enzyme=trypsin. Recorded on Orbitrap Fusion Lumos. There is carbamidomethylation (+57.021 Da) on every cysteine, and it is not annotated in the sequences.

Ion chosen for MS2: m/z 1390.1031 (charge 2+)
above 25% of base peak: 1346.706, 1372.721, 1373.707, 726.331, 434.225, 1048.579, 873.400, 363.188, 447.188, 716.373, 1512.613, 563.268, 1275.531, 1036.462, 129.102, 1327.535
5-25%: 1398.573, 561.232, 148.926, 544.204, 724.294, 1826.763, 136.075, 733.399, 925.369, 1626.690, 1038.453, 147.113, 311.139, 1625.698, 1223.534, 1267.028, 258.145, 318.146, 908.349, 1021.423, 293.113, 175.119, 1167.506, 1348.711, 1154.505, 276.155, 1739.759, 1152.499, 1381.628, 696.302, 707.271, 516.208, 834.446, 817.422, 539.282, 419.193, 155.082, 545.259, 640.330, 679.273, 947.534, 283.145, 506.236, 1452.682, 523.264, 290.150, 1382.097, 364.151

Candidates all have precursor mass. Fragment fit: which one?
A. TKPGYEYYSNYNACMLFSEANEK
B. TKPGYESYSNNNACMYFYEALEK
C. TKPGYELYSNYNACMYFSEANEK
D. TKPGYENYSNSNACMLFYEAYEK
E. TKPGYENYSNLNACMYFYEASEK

TKPGYENYSNLNACMYFYEASEK, option E.

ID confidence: 99%
Ion assignments:
129.102: y1-H2O
136.075: Y immonium
147.113: y1
155.082: int PG
258.145: y2-H2O
276.155: y2
283.145: int YF-CO
293.113: int YE
311.139: int YF
318.146: int PGY
363.188: y3
364.151: int YEA
434.225: y4
447.188: int PGYE
545.259: y5-H2O
561.232: int PGYEN
563.268: y5
724.294: int PGYENY
726.331: y6
873.400: y7
1036.462: y8
1154.505: b10
1167.506: y9
1267.028: y21-NH3^2
1275.531: y21^2
1327.535: y10
1381.628: b12
1398.573: y11
1452.682: b13
1512.613: y12
1625.698: y13
1626.690: y13 13C
1826.763: y15